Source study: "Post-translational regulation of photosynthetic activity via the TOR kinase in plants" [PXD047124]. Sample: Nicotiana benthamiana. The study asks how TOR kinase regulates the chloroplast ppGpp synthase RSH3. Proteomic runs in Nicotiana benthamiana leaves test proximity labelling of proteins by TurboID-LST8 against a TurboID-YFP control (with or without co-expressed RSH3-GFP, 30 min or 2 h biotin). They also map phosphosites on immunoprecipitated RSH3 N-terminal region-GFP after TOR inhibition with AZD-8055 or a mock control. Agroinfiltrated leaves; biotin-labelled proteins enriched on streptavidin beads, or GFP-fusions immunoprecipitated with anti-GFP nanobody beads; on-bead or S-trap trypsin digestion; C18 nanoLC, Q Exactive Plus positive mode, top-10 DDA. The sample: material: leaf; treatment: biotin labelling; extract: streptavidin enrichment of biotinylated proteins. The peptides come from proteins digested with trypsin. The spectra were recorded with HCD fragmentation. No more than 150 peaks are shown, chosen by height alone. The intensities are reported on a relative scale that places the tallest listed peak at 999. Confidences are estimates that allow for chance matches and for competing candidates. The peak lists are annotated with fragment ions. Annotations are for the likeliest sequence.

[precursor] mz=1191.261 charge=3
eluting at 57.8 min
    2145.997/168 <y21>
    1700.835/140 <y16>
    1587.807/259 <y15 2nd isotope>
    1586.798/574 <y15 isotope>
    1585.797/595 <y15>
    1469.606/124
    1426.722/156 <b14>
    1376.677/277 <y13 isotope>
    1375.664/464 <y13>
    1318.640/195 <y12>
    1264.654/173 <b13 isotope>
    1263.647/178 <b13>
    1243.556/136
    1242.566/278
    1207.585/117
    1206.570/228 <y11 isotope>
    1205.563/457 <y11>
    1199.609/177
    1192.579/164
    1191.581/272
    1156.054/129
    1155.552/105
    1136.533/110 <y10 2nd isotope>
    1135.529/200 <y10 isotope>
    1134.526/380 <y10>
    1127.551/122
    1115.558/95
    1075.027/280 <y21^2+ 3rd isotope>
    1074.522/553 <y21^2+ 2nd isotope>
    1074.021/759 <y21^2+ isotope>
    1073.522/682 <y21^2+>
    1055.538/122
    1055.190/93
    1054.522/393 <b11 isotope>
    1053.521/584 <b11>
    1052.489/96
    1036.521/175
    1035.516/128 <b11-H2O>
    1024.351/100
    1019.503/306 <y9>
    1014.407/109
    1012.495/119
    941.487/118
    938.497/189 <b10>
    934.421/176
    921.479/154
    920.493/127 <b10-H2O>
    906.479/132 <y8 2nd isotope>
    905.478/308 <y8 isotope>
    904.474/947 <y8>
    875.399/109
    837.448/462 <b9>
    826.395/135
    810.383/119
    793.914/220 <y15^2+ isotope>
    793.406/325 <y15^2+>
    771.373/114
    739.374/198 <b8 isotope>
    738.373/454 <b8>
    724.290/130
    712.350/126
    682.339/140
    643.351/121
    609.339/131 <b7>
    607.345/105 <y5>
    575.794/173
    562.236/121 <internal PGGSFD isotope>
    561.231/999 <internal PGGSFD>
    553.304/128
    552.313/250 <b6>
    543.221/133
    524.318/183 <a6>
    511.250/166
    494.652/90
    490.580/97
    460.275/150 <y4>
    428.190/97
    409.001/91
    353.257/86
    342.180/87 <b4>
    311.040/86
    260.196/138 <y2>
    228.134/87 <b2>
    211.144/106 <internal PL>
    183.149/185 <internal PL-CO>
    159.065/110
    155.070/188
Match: (cam)-VAGGPLGEVTDPLYPGGSFDPLGLADDPEAFAELK
Posterior probability: 35%
Alternative assignments: none in contention
Measured neutral mass: 3570.761 Da